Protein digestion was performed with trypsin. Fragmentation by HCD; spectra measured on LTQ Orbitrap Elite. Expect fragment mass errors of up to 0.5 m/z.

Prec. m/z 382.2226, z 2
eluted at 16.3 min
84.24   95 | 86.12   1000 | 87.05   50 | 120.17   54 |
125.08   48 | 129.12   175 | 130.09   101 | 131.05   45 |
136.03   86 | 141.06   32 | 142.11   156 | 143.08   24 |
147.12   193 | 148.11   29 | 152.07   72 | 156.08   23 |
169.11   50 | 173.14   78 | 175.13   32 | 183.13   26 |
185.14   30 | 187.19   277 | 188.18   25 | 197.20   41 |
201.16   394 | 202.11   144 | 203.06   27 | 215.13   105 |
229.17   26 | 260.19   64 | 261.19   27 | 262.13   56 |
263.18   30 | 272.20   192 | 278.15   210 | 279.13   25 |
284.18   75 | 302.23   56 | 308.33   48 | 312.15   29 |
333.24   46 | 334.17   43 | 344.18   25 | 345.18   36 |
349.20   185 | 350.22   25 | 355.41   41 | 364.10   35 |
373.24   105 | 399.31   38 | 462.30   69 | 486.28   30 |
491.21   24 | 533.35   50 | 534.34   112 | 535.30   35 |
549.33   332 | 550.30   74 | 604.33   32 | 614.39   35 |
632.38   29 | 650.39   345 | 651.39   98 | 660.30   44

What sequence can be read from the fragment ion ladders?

The 2+ precursor at m/z 382.2226 corresponds to a neutral mass of 762.431 Da.

y series | from C-terminus | start H2O + H+ (19.018):
y1 147.12: +128.10 = K/Q
y2 278.15: +131.03 = M
y3 349.20: +71.05 = A
y4 462.30: +113.10 = L/I
y5 549.33: +87.03 = S
y6 650.39: +101.06 = T
Gap from the last y ion to MH+: 113.05 = L/I

The b series is read from the N-terminus and starts from a proton (1.007):
b2 215.13: +214.12 = perhaps D + V, or L/I + T (order unknown)
b3 302.23: +87.10 = S
b5 486.28: +184.05 = perhaps A + L/I, or P + S (order unknown)
Mass difference, last b ion to MH+ minus H2O: 259.15 = perhaps C + R, or K/Q + M (order unknown)

We match the spectrum to LTSLAMK, calculated mass 762.431 Da. The masses do not tell L from I or K from Q, so that choice is not read from the ladders.

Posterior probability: 99%
Labelled peaks: 147.12 = y1, 278.15 = y2, 349.20 = y3, 462.30 = y4, 549.33 = y5, 650.39 = y6, 215.13 = b2, 302.23 = b3, 486.28 = b5, 129.12 = y1-H2O, 260.19 = y2-H2O, 632.38 = y6-H2O, 197.20 = b2-H2O, 284.18 = b3-H2O, 187.19 = a2, 373.24 = precursor-H2O^2, 350.22 = y3 isotope, 550.30 = y5 isotope, 651.39 = y6 isotope